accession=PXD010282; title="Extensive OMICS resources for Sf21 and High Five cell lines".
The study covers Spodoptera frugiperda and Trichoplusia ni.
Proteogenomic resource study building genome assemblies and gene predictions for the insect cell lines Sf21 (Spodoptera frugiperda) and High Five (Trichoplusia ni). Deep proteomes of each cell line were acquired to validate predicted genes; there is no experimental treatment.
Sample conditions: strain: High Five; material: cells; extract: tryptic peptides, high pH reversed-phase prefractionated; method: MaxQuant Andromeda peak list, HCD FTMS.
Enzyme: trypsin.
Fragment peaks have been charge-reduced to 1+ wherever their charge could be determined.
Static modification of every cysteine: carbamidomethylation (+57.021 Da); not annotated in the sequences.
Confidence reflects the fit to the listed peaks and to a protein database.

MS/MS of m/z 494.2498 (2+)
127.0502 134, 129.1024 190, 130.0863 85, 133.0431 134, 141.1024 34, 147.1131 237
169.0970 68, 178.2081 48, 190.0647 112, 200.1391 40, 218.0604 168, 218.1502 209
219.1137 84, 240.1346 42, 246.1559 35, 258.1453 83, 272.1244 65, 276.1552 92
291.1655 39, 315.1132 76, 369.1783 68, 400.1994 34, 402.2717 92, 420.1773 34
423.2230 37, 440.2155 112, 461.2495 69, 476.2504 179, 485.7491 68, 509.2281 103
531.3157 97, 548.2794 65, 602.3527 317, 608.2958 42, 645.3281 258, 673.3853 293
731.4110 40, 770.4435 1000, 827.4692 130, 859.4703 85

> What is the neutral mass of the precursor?
It comes to 986.485 Da, via (m/z − 1.00728) × 2.

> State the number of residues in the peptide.
The peptide has 10 residues.

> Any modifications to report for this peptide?
No modification to report.

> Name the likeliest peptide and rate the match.
CGPAAEAIAK [almost certain]

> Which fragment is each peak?
129.1024  y(1)-H2O
130.0863  y(1)-NH3
133.0431  a(1)
141.1024  int PA-CO
147.1131  y(1)
169.0970  int PA
190.0647  a(2)
200.1391  y(2)-H2O
218.0604  b(2)
218.1502  y(2)
240.1346  int PAA
272.1244  int AAE
315.1132  b(3)
369.1783  int PAAE
402.2717  y(4)
440.2155  int PAAEA
531.3157  y(5)
602.3527  y(6)
673.3853  y(7)
770.4435  y(8)
827.4692  y(9)

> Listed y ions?
y1, y2, y4, y5, y6, y7, y8 and y9.

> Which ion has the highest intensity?
It is y(8) at m/z 770.4435: the last 8 residues (PAAEAIAK), charge 1+.

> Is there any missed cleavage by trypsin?
None were missed.

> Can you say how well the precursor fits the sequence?
m/z calculated: 494.2500. Resulting error: -0.5 ppm.